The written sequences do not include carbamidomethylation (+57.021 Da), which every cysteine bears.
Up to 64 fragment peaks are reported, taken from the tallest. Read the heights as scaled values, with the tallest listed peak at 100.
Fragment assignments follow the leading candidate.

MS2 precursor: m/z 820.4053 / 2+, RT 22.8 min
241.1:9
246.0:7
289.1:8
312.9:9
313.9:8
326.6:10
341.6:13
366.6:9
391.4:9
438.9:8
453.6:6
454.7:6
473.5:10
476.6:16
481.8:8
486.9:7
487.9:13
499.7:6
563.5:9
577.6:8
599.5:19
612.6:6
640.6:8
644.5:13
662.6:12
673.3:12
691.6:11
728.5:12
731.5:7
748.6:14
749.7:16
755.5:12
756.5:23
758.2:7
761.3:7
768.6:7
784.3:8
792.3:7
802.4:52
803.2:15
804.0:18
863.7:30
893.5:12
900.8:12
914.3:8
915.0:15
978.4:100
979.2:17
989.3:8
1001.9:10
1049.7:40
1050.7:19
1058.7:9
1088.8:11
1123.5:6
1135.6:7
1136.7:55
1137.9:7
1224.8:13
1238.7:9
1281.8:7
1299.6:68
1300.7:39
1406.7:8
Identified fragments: 473.5 is y5, 691.6 is y7, 748.6 is y8, 863.7 is y9, 978.4 is y10, 1049.7 is y11, 1136.7 is y12, 1299.6 is y13, 728.5 is y15^2+, 662.6 is b7, 1224.8 is b13, 731.5 is y8-NH3, 644.5 is b7-H2O, 476.6 is a5, 563.5 is a6, 341.6 is b4 or y3-H2O, 1050.7 is y11 isotope, 1137.9 is y12 isotope, 1300.7 is y13 isotope
Candidates, best first:
* IAGVYSAN(deam)DGM(ox)AGGVIK (confidence 0.98)
PTMs: deamidation on N8 and oxidation on M11
Formula: C70H114N18O25S
Calculated mass: 1638.7923 Da
Precursor error: +2.3 ppm
Share of listed intensity explained: 50%
Bond coverage: 10 of 16
From protein: Solute-binding protein (SLIV_19965, A0ABM5R3P0)
Protein's organism: Streptomyces lividans
Neutral mass: 1638.796 Da

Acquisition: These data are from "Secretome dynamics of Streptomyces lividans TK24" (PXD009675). Species: Streptomyces lividans TK24. Experimental condition: strain: TK24; material: culture supernatant (secretome); medium: minimal medium; time: late-log exponential phase; method: in-solution digestion. The protease here was trypsin. MS/MS fragmentation: CID. Fragments were measured at unit resolution, so match them within 0.5 m/z.